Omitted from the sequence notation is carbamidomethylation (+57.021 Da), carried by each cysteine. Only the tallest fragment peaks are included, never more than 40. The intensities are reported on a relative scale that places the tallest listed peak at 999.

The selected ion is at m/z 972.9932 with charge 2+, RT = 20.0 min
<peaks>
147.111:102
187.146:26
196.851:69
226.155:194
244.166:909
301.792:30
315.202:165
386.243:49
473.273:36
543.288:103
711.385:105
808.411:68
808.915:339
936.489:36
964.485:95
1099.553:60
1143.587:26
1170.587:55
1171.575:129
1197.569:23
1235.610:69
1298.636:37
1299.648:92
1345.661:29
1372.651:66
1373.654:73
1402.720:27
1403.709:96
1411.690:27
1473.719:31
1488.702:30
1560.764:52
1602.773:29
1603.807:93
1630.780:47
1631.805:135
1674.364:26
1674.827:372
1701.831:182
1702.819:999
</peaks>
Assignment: TLDGRPAPQYAQSSSAAPK (prob. 99%)
Modifications: none; Calculated monoisotopic mass: 1943.9701 Da; Error: +0.9 ppm; Intensity explained: 44%; Precursor neutral mass: 1943.972 Da; Order not shown by the fragments: T1-D3, G4-R5, P6-A7, P8-Q9
Fragment ions:
147.111 → y1
244.166 → y2
315.202 → y3
386.243 → y4
473.273 → y5
808.411 → y16++
543.288 → b5
711.385 → b7
936.489 → b9
1099.553 → b10
1170.587 → b11
1298.636 → b12
1630.780 → b16
1701.831 → b17
226.155 → y2-H2O
187.146 → a2
964.485 → prec-NH3++

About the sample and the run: Sampled organism(s): Sordaria macrospora. The sample: strain: R19027 (wild type); genotype: wild type; genome: PRJNA391581; material: mycelium; time: 7 days; medium: BMM liquid medium; method: trypsin digestion, pH 8. Digestion protease: trypsin.